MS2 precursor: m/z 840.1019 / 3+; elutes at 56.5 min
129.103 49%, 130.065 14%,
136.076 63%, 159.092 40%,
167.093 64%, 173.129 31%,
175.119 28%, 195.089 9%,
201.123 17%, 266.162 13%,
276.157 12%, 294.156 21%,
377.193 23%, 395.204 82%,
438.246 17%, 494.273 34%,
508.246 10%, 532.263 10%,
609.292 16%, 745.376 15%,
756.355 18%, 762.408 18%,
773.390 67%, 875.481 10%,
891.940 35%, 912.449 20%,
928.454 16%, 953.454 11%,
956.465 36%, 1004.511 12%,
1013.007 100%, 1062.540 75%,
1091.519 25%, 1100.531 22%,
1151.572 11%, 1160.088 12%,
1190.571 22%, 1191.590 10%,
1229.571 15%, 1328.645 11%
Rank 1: SLH(+57.02)VLEGC(+57.02)WVLYELPNYRGR (60%); (+57.02)-SLHVLEGC(+57.02)WVLYELPNYRGR (25%)
Same sequence; the site is what is uncertain.
Source protein: Gamma-crystallin C (CRYGC, P07315)
Position in protein: 123-142
Observed mass: 2517.284 Da
Assignments (top candidate):
129.103 49% <n/a>, 130.065 14% <n/a>,
136.076 63% <immonium Y>, 159.092 40% <immonium W>,
167.093 64% <n/a>, 173.129 31% <a2>,
175.119 28% <y1>, 195.089 9% <n/a>,
201.123 17% <b2>, 266.162 13% <internal H(+57.02)V-CO>,
276.157 12% <y4²⁺>, 294.156 21% <internal H(+57.02)V>,
377.193 23% <b3-H2O>, 395.204 82% <b3>,
438.246 17% <y7²⁺>, 494.273 34% <b4>,
508.246 10% <n/a>, 532.263 10% <n/a>,
609.292 16% <n/a>, 745.376 15% <y6-NH3>,
756.355 18% <n/a>, 762.408 18% <y6>,
773.390 67% <y18³⁺>, 875.481 10% <y7>,
891.940 35% <y14²⁺>, 912.449 20% <n/a>,
928.454 16% <n/a>, 953.454 11% <b8>,
956.465 36% <y15²⁺>, 1004.511 12% <n/a>,
1013.007 100% <y16²⁺>, 1062.540 75% <y17²⁺>,
1091.519 25% <n/a>, 1100.531 22% <n/a>,
1151.572 11% <n/a>, 1160.088 12% <n/a>,
1190.571 22% <n/a>, 1191.590 10% <n/a>,
1229.571 15% <n/a>, 1328.645 11% <n/a>

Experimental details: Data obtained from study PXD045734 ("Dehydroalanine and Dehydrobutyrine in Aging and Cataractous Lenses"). Material from Homo sapiens was analysed. The sample: material: lens fiber cells; extract: urea-insoluble fraction; lens region: inner nucleus. Enzymatic digestion was performed using trypsin. Mass spectrometer: Q Exactive. Fragmentation method: HCD.